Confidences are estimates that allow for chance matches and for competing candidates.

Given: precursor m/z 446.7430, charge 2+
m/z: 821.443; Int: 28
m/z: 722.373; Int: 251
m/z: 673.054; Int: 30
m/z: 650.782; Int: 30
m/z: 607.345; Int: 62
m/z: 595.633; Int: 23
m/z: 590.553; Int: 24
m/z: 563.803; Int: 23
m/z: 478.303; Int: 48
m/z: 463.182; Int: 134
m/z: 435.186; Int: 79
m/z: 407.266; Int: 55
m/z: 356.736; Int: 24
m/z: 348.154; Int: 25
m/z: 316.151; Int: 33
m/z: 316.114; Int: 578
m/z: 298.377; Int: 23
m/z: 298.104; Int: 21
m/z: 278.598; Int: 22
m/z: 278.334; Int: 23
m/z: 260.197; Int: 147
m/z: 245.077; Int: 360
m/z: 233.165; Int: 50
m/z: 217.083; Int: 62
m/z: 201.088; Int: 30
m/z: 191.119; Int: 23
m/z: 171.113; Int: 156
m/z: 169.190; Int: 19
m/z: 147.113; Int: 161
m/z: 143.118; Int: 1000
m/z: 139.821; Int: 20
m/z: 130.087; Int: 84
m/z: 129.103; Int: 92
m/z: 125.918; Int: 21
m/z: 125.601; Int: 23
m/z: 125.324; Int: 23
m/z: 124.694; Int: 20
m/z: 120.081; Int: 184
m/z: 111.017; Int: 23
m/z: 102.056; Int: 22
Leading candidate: AVDEAFIK
Probability correct: 0.99
Modified residues: none; Formula: C41H65N9O13; Share of listed intensity explained: 86%; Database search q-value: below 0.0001; Measured neutral mass: 891.471 Da; Residues whose order the peaks leave open: none
Fragment matches:
ion	m/z
y1	147.113
y2	260.197
y3	407.266
y4	478.303
y5	607.345
y6	722.373
y7	821.443
b2	171.113
y1-H2O	129.103
y1-NH3	130.087
a2	143.118
EA internal	201.088
DE-CO internal	217.083
DE internal	245.077
DEA-H2O internal	298.104
DEA internal	316.114
EAF internal	348.154
DEAF internal	463.182
imm E	102.056
imm F	120.081

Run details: The sample derives from Bordetella bronchiseptica. Recorded for this sample: material: cells; medium: Stainer-Scholte medium. For digestion, trypsin was used. The instrument in this experiment was Q Exactive.